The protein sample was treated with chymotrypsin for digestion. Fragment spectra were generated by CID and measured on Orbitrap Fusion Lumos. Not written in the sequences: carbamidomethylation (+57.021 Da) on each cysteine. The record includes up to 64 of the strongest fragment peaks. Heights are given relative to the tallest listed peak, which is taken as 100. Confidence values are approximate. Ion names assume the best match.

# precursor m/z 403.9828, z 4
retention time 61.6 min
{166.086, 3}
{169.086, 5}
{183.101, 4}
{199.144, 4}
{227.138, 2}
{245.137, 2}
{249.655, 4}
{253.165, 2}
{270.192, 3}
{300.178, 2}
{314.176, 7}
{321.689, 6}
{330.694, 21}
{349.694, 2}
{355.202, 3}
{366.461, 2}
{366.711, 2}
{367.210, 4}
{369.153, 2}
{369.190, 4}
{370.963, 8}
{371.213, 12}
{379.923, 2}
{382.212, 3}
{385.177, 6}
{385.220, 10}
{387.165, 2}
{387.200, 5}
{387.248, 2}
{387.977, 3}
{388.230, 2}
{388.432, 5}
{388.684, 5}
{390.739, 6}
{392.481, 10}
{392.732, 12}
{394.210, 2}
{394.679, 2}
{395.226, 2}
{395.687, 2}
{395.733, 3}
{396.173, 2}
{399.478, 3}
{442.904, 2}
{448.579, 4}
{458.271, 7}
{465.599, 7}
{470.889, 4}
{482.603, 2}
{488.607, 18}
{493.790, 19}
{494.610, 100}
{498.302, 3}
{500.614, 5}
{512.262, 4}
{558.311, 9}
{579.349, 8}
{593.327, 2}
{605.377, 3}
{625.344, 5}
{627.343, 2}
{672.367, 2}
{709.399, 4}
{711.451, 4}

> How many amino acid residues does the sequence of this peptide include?
Number of residues: 14.

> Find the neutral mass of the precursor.
With 1.00728 as the proton mass, (m/z − 1.00728) × 4 = 1611.902 Da.

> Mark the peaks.
458.271 y8++, 493.790 y9++ +A, 558.311 y10++ +E, 672.367 y12++ +LD, 448.579 y12+++, 500.614 y13+++ +R, 270.192 b2 +LR, 498.302 b4 +LD, 249.655 b4++, 627.343 b5 +E, 314.176 b5++, 349.694 b6++ +A, 465.599 b12+++, 494.610 b13+++ +S, 253.165 b2-NH3, 399.478 precursor-H2O++++, 385.220 internal RLD

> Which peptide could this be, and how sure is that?
LRLDEAARERLASL
Conf.: 0.99

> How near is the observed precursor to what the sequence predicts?
Referenced to the computed m/z of 403.9837, the error is -2.2 ppm.

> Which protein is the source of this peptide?
S1 motif domain-containing protein (CHLRE_09g403182v5, A0A2K3DF59), residues 807 to 820.

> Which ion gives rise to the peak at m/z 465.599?
The peak at m/z 465.599 comes from b12+++, that is, the first 12 residues (LRLDEAARERLA), charge 3+.